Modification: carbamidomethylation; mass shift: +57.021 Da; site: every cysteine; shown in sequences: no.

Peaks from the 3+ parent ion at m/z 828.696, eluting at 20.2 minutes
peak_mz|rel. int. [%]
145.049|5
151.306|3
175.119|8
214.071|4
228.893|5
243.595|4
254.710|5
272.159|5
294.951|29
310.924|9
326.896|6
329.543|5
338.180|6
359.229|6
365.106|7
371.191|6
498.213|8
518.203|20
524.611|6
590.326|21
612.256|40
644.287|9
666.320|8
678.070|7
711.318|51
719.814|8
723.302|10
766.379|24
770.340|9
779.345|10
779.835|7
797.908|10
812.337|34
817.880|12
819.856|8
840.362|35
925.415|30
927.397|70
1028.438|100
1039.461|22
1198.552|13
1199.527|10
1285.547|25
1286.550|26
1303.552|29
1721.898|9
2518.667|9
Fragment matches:
175.119 → y1
272.159 → int. K(ac)T
338.180 → y2
498.213 → y3
612.256 → y4
711.318 → y5
719.814 → b13-H2O++
723.302 → y11++
770.340 → b14-H2O++
779.345 → b14++
812.337 → b8
840.362 → y6
925.415 → b9
927.397 → y7
1028.438 → y8
1039.461 → b10
1198.552 → y9
1286.550 → b12
Putative peptide: CGETGHVAINCSK(ac)TSEVNCYR
How sure: 0.99
PTMs: acetylation on K13
Chemical formula: C99H158N32O37S3
Species: Homo sapiens
Order not fixed by the main ion series: C1-A8, C11-S12

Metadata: Organism(s): Homo sapiens. Sample conditions: run type: fraction series; strain: Jurkat; material: cell lysate; extract: ubiquitinated peptides (COFRADIC enrichment); method: Q Exactive. The digesting enzyme was trypsin. For these spectra the fragmentation method was HCD.